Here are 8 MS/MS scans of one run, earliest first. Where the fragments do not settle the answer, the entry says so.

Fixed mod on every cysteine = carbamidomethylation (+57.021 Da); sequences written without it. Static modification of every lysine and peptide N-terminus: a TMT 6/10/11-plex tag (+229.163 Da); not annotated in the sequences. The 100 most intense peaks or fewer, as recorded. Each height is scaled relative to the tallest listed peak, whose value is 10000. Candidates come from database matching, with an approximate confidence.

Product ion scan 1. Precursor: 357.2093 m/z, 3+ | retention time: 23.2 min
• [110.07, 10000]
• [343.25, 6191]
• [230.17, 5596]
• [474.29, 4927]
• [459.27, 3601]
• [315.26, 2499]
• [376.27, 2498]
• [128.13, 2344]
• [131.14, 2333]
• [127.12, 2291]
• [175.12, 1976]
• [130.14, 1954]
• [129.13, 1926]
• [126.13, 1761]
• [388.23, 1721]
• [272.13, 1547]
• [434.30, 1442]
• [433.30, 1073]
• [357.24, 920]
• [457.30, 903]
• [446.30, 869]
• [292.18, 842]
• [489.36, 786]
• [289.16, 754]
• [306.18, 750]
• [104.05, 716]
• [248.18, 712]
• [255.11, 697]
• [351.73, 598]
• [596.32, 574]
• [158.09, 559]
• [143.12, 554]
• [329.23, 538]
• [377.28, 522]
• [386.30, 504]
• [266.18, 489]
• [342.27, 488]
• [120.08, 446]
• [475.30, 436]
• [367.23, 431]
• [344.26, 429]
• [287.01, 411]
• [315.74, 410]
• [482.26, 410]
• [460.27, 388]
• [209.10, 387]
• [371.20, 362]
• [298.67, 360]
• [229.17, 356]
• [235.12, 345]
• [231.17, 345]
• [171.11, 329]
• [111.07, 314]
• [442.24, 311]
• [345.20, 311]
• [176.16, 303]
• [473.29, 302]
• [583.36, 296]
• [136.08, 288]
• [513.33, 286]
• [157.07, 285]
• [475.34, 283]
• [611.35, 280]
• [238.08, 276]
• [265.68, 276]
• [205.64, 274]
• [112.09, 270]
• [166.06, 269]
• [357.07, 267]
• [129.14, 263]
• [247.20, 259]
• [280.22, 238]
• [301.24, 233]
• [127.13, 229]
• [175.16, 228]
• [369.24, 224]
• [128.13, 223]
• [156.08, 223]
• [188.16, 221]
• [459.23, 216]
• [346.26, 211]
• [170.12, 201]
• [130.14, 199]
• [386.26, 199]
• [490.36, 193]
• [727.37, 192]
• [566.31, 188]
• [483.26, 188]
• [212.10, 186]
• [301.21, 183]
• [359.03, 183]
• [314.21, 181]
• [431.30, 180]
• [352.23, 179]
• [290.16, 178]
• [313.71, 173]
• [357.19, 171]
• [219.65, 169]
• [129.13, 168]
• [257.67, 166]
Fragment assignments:
- immonium M, 104.05
- immonium H, 110.07
- immonium H isotope, 111.07
- immonium R-NH3, 112.09
- reporter ion, 126.13
- reporter ion, 127.12
- reporter ion, 127.13
- reporter ion, 128.13
- reporter ion, 128.13
- reporter ion, 129.13
- reporter ion, 129.13
- reporter ion, 129.14
- reporter ion, 130.14
- reporter ion, 130.14
- reporter ion, 131.14
- AV-CO internal, 143.12
- y1-NH3+, 158.09
- AV internal, 171.11
- y1+, 175.12
- HA internal, 209.10
- cleaved tag, 230.17
- cleaved tag isotope, 231.17
- y2-NH3+, 272.13
- y2+, 289.16
- y5++, 298.67
- b3++, 306.18
- a1+, 315.26
- b1+, 343.25
- b1+ isotope, 344.26
- y3-NH3+, 371.20
- y3+, 388.23
- y4-NH3+, 442.24
- a2+, 446.30
- y4+, 459.27
- y4+ isotope, 460.27
- b2+, 474.29
- b2+ isotope, 475.30
- a3+, 583.36
- y5+, 596.32
- b3+, 611.35
- y6+, 727.37
Proposed peptide: IMHAVNR
Chance of being right: 99%

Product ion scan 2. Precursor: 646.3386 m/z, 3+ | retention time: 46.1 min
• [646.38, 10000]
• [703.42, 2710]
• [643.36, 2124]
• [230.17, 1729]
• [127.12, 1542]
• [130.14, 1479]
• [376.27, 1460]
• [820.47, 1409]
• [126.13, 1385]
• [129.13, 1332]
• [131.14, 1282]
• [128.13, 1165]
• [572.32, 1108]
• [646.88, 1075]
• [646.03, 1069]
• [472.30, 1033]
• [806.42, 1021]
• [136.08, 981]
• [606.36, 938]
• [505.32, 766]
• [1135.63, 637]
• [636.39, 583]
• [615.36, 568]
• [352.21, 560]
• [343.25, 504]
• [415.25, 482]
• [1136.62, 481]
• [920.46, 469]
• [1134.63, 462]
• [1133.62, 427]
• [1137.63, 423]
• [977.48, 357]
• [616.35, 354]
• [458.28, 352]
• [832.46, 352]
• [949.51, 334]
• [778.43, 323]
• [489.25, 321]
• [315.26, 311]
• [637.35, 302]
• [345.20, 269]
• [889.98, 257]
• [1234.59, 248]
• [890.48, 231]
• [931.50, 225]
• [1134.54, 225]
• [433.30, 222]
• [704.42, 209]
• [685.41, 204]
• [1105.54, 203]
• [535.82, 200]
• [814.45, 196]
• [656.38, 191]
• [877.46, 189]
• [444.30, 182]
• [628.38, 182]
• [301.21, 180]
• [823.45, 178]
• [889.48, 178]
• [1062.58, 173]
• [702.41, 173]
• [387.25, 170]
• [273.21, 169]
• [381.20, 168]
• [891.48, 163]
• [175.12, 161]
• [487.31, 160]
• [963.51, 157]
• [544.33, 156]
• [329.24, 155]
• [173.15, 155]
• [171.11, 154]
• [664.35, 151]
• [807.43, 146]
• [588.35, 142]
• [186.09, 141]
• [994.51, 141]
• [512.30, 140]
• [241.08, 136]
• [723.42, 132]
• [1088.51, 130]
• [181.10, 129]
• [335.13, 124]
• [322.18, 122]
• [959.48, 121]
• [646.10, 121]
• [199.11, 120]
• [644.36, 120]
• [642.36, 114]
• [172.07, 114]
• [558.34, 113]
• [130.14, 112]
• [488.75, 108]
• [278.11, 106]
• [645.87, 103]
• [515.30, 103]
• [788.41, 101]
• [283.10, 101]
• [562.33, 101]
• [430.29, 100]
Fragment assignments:
- reporter ion, 126.13
- reporter ion, 127.12
- reporter ion, 128.13
- reporter ion, 129.13
- reporter ion, 130.14
- reporter ion, 130.14
- reporter ion, 131.14
- immonium Y, 136.08
- PT-CO internal, 171.11
- NG internal, 172.07
- PT-H2O internal, 181.10
- NA internal, 186.09
- PT internal, 199.11
- cleaved tag, 230.17
- YN internal, 278.11
- YNG internal, 335.13
- b1+, 345.20
- y4++, 352.21
- y1+, 376.27
- a2+, 430.29
- b2+, 458.28
- y2-H2O+, 487.31
- y2+, 505.32
- a3+, 544.33
- b3+, 572.32
- y3-H2O+, 588.35
- y3+, 606.36
- a4+, 615.36
- b4+, 643.36
- b4+ isotope, 644.36
- y4-H2O+, 685.41
- y4+, 703.42
- y4+ isotope, 704.42
- a5+, 778.43
- b5-H2O+, 788.41
- b5+, 806.42
- b5+ isotope, 807.43
- y5-H2O+, 814.45
- y5+, 832.46
- b6+, 920.46
- b7-H2O+, 959.48
- b7+, 977.48
- b8-NH3+, 1088.51
- b8+, 1105.54
- b9+, 1234.59
Proposed peptide: DINAYNGQEPTEK
Chance of being right: 99%

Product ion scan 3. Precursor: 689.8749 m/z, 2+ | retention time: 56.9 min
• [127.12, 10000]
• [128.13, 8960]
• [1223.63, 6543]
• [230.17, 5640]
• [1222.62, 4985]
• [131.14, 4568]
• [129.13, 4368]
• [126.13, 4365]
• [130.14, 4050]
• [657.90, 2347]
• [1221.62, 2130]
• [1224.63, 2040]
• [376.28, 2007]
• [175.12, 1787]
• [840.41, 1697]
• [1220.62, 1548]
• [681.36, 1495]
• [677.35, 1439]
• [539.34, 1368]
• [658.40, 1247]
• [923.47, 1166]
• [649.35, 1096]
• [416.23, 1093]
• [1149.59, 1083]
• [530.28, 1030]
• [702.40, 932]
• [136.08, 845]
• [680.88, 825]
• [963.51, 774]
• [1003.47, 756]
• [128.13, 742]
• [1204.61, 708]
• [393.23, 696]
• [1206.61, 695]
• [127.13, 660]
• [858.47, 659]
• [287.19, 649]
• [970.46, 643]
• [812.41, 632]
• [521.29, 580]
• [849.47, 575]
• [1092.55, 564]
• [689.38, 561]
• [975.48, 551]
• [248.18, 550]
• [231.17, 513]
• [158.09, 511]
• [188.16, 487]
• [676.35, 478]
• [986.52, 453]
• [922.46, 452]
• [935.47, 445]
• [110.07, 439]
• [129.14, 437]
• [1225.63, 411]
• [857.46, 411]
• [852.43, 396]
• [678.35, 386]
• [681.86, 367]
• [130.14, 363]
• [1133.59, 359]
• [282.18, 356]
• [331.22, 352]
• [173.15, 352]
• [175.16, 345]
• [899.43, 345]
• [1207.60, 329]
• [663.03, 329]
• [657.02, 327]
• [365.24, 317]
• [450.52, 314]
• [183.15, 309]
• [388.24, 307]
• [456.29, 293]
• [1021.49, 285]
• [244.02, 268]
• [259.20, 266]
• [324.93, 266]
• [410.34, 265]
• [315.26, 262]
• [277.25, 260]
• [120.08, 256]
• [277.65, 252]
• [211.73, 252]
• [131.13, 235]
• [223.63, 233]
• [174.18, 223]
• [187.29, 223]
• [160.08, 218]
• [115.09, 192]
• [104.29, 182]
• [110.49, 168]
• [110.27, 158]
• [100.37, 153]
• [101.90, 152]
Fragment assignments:
- immonium F, 120.08
- reporter ion, 126.13
- reporter ion, 127.12
- reporter ion, 127.13
- reporter ion, 128.13
- reporter ion, 128.13
- reporter ion, 129.13
- reporter ion, 129.14
- reporter ion, 130.14
- reporter ion, 130.14
- reporter ion, 131.13
- reporter ion, 131.14
- immonium Y, 136.08
- cleaved tag, 230.17
- cleaved tag isotope, 231.17
- a1+, 259.20
- b1+, 287.19
- y1+, 376.28
- a2+, 388.24
- b2+, 416.23
- b3+, 530.28
- y2+, 539.34
- a4+, 649.35
- b4+, 677.35
- b4+ isotope, 678.35
- p-NH3++, 681.36
- p-NH3++ isotope, 681.86
- y3+, 702.40
- a5+, 812.41
- b5+, 840.41
- y4+, 849.47
- y5+, 963.51
- a6+, 975.48
- b6+, 1003.47
- y6+, 1092.55
Proposed peptide: GENFYYK
Chance of being right: 99%

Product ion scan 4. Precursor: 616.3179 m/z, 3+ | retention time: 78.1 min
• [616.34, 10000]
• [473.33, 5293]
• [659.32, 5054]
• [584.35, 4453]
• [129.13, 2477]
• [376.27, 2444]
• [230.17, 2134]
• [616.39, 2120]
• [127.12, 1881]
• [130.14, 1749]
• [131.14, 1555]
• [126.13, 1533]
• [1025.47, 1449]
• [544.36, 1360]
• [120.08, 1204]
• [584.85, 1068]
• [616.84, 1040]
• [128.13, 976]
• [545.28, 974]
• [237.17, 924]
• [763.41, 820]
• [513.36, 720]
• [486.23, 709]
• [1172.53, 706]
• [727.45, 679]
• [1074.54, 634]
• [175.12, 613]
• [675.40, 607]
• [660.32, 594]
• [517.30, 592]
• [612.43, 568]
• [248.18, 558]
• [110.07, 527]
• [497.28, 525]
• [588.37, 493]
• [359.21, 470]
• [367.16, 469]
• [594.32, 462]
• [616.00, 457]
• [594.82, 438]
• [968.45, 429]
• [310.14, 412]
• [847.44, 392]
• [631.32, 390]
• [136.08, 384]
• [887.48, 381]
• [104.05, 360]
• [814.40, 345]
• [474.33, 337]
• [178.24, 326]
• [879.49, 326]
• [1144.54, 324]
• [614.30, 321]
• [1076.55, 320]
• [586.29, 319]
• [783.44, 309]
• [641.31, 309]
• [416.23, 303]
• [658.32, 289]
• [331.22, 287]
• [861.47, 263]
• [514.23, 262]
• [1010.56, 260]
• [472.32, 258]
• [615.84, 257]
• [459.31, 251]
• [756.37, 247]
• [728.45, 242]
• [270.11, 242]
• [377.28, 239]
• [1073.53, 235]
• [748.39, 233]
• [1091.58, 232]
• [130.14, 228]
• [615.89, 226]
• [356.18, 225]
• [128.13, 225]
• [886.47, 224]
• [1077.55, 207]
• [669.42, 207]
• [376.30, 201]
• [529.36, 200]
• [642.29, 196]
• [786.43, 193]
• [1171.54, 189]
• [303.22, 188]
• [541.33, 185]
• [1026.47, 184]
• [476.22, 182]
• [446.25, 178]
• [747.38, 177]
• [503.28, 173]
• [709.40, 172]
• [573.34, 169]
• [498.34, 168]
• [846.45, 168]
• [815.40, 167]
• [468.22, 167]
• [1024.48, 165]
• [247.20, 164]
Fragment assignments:
- immonium M, 104.05
- immonium F, 120.08
- reporter ion, 126.13
- reporter ion, 127.12
- reporter ion, 128.13
- reporter ion, 128.13
- reporter ion, 129.13
- reporter ion, 130.14
- reporter ion, 130.14
- reporter ion, 131.14
- cleaved tag, 230.17
- y2++, 237.17
- PDG internal, 270.11
- PPD internal, 310.14
- a1+, 331.22
- b1+, 359.21
- PPDG internal, 367.16
- y1+, 376.27
- y1+ isotope, 377.28
- b2+, 416.23
- y2+, 473.33
- y2+ isotope, 474.33
- PPDGF internal, 514.23
- y3+, 544.36
- b3+, 545.28
- y9++, 594.82
- a4+, 631.32
- b4-H2O+, 641.31
- b4-NH3+, 642.29
- b4+, 659.32
- b4+ isotope, 660.32
- y4+, 675.40
- b5+, 756.37
- y6+, 879.49
- b7+, 968.45
- b8+, 1025.47
- b8+ isotope, 1026.47
- y8-NH3+, 1074.54
- y8+, 1091.58
- a9+, 1144.54
- b9+, 1172.53
Proposed peptide: EGENPPDGFMAPK
Chance of being right: 99%

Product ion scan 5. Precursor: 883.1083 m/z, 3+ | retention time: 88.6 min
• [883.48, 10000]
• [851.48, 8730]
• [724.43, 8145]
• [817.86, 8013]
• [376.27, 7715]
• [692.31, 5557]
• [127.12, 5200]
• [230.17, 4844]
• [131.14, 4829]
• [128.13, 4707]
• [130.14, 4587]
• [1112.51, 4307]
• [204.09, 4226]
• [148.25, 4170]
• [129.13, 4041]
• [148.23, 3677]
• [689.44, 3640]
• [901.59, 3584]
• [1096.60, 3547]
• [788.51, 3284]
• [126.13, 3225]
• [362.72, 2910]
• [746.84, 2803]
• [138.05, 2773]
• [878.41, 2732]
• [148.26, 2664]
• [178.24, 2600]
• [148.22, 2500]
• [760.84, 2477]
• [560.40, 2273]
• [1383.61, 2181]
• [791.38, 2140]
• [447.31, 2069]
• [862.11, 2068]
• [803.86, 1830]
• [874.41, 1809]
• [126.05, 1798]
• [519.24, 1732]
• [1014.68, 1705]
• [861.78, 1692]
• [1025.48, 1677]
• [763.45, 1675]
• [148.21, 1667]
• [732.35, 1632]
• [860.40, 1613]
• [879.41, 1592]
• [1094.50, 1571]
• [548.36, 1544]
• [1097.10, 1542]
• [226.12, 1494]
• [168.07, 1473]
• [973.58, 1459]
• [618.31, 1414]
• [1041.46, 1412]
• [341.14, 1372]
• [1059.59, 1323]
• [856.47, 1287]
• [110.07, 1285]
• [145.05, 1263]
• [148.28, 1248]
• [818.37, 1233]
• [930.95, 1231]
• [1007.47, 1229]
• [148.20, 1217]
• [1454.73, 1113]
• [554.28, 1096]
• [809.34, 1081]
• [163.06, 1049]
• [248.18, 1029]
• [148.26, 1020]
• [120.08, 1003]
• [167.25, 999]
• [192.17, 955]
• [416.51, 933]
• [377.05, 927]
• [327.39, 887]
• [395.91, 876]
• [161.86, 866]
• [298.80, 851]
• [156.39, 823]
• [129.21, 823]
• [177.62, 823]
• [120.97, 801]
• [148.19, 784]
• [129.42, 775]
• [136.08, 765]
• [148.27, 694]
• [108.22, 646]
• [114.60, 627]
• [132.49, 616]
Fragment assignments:
- immonium H, 110.07
- immonium F, 120.08
- reporter ion, 126.13
- reporter ion, 127.12
- reporter ion, 128.13
- reporter ion, 129.13
- reporter ion, 130.14
- reporter ion, 131.14
- cleaved tag, 230.17
- PQD internal, 341.14
- y4++, 362.72
- y1+, 376.27
- b4+, 692.31
- y4+, 724.43
- b5+, 791.38
- b6-H2O+, 860.40
- b6+, 878.41
- b6+ isotope, 879.41
- b7-H2O+, 1007.47
- b7+, 1025.48
- b8-H2O+, 1094.50
- b8+, 1112.51
Proposed peptide: MSEDVSFSPQDETQIPNHK
Chance of being right: 90%

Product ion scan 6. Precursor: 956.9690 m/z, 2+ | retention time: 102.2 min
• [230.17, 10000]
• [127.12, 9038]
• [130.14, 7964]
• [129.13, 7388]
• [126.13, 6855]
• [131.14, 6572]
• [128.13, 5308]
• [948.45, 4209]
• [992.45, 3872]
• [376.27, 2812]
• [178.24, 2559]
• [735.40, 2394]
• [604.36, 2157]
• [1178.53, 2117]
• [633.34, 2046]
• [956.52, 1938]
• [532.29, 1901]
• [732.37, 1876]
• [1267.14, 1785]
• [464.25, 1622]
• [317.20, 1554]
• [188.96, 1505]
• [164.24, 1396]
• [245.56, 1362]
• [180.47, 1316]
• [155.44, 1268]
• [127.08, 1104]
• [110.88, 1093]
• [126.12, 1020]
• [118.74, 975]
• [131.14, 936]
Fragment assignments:
- reporter ion, 126.12
- reporter ion, 126.13
- reporter ion, 127.12
- reporter ion, 128.13
- reporter ion, 129.13
- reporter ion, 130.14
- reporter ion, 131.14
- reporter ion, 131.14
- cleaved tag, 230.17
- b1+, 317.20
- y1+, 376.27
- b3+, 532.29
- y3+, 604.36
- b5+, 732.37
- y4+, 735.40
- p-NH3++, 948.45
- b7+, 992.45
- b8+, 1178.53
Proposed peptide: STNEAMEWMNNK
Chance of being right: 99%

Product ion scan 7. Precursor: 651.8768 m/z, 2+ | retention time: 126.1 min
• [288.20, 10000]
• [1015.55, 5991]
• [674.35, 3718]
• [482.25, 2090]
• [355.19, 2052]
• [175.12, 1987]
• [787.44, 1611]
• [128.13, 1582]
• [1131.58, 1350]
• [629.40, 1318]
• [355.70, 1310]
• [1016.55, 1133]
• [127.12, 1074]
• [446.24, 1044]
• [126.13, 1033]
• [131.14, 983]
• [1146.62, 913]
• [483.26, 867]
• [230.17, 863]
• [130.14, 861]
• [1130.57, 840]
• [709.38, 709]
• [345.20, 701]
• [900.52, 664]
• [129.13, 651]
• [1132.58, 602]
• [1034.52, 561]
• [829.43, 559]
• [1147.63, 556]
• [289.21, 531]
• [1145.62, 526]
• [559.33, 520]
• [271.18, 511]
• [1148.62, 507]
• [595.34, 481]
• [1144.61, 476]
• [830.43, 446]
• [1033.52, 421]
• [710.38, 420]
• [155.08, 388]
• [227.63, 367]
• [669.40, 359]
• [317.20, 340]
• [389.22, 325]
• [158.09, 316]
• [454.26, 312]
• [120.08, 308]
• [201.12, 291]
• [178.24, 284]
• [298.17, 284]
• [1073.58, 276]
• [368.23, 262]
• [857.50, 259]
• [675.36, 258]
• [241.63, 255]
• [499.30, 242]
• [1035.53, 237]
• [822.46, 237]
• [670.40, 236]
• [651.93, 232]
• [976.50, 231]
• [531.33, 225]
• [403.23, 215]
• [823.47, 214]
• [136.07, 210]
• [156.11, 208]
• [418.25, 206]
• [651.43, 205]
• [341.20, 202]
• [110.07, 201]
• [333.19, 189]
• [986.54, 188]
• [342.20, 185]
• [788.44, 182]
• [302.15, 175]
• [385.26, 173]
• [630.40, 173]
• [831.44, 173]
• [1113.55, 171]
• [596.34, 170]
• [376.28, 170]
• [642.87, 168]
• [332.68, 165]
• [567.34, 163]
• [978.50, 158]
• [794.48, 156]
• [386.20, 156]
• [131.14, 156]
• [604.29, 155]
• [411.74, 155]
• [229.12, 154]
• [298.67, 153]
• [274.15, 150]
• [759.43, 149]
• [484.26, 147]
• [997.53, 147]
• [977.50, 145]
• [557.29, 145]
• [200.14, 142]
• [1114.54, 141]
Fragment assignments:
- reporter ion, 126.13
- reporter ion, 127.12
- reporter ion, 128.13
- reporter ion, 129.13
- reporter ion, 130.14
- reporter ion, 131.14
- reporter ion, 131.14
- y1-NH3+, 158.09
- y1+, 175.12
- ID-CO internal, 201.12
- ID internal, 229.12
- cleaved tag, 230.17
- y2-NH3+, 271.18
- y2+, 288.20
- y2+ isotope, 289.21
- b1+, 317.20
- IDL internal, 342.20
- y3-NH3+, 386.20
- y3+, 403.23
- a2+, 418.25
- b2+, 446.24
- a3+, 531.33
- b3+, 559.33
- y5+, 629.40
- y5+ isotope, 630.40
- p-H2O++, 642.87
- b4+, 674.35
- b4+ isotope, 675.36
- b5+, 787.44
- b5+ isotope, 788.44
- y7+, 857.50
- b6+, 900.52
- b7-H2O+, 997.53
- b7+, 1015.55
- b7+ isotope, 1016.55
Proposed peptide: SEIDLLDIR
Chance of being right: 99%

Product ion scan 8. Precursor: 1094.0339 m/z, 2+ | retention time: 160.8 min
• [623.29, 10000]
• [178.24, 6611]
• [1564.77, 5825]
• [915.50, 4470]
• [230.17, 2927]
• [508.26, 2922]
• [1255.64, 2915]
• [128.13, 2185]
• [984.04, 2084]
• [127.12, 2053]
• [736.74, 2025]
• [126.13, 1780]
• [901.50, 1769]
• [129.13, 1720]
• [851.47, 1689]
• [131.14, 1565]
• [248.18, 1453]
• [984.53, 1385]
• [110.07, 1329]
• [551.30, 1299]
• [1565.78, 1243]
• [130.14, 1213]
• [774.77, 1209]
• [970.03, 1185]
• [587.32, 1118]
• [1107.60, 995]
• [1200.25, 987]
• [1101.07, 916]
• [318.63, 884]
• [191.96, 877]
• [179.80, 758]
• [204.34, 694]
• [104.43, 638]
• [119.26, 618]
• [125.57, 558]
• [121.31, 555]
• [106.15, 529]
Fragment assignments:
- reporter ion, 126.13
- reporter ion, 127.12
- reporter ion, 128.13
- reporter ion, 129.13
- reporter ion, 130.14
- reporter ion, 131.14
- cleaved tag, 230.17
- b2+, 508.26
- b3+, 623.29
- y9+, 1255.64
- y12+, 1564.77
- y12+ isotope, 1565.78
Proposed peptide: YDDPPDWQEILTYFR
Chance of being right: 60%
Alternative assignments: something unlisted [40%]

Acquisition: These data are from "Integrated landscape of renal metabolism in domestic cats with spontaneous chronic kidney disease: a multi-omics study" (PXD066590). Source organism: Felis catus. Sample conditions: material: kidney cortex. Proteolytic enzyme: trypsin. Spectrometer: Orbitrap Fusion Lumos.